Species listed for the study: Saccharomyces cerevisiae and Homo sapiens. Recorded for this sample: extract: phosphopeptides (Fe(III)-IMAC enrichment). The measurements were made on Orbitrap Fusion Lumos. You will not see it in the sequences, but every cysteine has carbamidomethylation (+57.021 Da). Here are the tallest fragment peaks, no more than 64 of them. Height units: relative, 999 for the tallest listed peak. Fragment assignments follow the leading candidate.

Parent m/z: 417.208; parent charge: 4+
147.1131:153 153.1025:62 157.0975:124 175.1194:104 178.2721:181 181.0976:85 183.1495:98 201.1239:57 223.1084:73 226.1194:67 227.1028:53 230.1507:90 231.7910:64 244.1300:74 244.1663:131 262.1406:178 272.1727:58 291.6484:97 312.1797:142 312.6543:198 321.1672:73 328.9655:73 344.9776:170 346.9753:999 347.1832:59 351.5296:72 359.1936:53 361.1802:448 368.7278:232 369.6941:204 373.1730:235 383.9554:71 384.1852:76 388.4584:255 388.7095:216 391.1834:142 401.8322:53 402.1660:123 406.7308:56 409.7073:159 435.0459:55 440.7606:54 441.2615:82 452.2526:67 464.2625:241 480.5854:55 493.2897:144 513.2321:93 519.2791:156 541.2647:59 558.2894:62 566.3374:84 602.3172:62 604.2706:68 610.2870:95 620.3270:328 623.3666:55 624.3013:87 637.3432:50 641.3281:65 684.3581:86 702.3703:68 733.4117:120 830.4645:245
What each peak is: 620.33 (y(5)), 830.46 (y(7)), 464.26 (y(8)^2), 373.17 (y(3)-H2O), 369.69 (b(7)-H3PO4^2), 262.14 (y(2)), 519.28 (y(4)), 147.11 (y(1)), 391.18 (y(3)), 733.41 (y(6)), 684.36 (internal PLTKED), 244.13 (b(2)), 321.17 (b(6)-H3PO4^2), 226.12 (b(2)-H2O), 641.33 (b(6)-H3PO4), 558.29 (b(5)), 602.32 (y(5)-H2O), 541.26 (b(5)-NH3), 406.73 (y(7)-H2O^2), 227.10 (b(2)-NH3), 359.19 (internal TKE)
Peptide: KDKEGT[Phospho]PPLTKEDK
Certainty: firm, 99%
Mods: phosphorylation on T6 | Intensity explained: 33% | Precursor neutral mass: 1664.803 Da